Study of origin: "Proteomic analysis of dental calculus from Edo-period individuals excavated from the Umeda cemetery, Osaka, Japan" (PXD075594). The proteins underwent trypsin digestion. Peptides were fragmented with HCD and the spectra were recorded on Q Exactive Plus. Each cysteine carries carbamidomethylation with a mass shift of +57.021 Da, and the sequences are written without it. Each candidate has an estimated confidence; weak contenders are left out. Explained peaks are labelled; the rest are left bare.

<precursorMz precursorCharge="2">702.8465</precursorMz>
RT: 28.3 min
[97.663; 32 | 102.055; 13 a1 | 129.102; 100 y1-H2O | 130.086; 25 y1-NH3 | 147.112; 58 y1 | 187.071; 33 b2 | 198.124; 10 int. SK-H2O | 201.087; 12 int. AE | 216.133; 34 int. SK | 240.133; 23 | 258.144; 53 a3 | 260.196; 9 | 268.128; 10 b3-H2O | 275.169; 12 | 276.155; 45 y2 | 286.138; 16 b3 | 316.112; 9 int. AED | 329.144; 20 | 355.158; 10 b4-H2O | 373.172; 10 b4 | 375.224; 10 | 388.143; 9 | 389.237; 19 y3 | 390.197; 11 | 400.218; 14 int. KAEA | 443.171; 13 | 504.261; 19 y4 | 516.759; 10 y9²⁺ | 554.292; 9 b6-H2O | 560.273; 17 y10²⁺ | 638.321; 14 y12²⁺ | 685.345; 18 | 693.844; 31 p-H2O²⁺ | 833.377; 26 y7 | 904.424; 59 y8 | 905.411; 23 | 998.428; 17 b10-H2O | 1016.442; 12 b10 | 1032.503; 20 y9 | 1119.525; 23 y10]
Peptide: EGVSKAEAEDIQ[+0.9840]K
Reliability: 95%
Monoisotopic mass: 1403.6780 Da
Share of listed intensity explained: 80%
Cleavages seen: 10 of 12
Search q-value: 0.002
Neutral mass: 1403.678 Da
Residues the ladder does not order: E7-E9